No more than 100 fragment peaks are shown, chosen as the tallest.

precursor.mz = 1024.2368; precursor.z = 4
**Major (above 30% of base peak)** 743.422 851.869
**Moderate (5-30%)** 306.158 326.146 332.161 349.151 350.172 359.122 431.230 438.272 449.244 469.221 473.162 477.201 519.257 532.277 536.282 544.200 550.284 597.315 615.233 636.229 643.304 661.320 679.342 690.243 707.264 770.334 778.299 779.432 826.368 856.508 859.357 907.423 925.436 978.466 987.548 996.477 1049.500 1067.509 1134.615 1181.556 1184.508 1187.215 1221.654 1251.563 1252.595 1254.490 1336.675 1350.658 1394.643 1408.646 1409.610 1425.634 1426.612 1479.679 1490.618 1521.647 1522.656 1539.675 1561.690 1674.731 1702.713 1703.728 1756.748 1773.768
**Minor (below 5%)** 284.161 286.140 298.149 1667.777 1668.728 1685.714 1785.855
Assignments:
y3: 438.272
y6: 743.422
y7: 856.508
y8: 987.548
y9: 1134.615
y10: 1221.654
y11: 1336.675
y21++: 1252.595
y23++: 1350.658
b5: 536.282
b14: 1394.643
b5-NH3: 519.257
PAH internal: 306.158
PNN internal: 326.146
PAHY internal: 469.221
PAHYK internal: 597.315
Best hit: PIPNNPGAGENAFDPVFVKDDDGYDLDSFMIPAHYKK [probable, 90%]
Elemental formula: C186H269N45O58S; Precursor mass error: -0.6 ppm; Species: Plasmodium falciparum; Stretches of unproven order: P1-N5, P6-D14, P15-V16, F17-L26, P32-H34, Y35-K37

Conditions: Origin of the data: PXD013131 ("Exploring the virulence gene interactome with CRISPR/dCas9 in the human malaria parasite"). Sample: Plasmodium falciparum 3D7. Sample details: strain: 3D7. The sample was digested using trypsin. Spectra were recorded on Q Exactive HF-X using HCD fragmentation.